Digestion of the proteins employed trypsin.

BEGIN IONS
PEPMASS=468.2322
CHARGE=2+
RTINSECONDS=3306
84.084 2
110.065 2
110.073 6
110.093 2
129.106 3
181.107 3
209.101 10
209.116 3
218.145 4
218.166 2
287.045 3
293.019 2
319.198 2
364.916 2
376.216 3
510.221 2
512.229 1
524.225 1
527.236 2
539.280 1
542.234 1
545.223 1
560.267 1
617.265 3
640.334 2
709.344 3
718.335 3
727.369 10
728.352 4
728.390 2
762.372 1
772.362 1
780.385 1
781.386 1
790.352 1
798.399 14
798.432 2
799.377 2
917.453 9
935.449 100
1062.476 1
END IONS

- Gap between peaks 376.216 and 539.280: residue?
  A difference of 163.064 is observed; it matches tyrosine (Y), residue mass 163.063.

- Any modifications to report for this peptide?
  Modifications to report: none.

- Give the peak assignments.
  319.198 (y3 +TAK), 376.216 (y4 +G), 539.280 (y5 +Y), 640.334 (y6 +T), 727.369 (y7 +S), 798.399 (y8 +A), 209.101 (b2 +HA), 617.265 (b6), 709.344 (y7-H2O), 780.385 (y8-H2O), 781.386 (y8-NH3), 542.234 (b5-H2O), 181.107 (a2), 110.073 (imm. H)

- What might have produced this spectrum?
  HASTYGTAK (99%)

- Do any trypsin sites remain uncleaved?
  None present.

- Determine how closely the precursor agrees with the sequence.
  Error -1.1 ppm vs. calculated m/z 468.2327.

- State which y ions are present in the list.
  y3, y4, y5, y6, y7 and y8.

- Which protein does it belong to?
  Phosphoglycerate kinase (pgk, P56154, Helicobacter pylori), residues 160 to 168.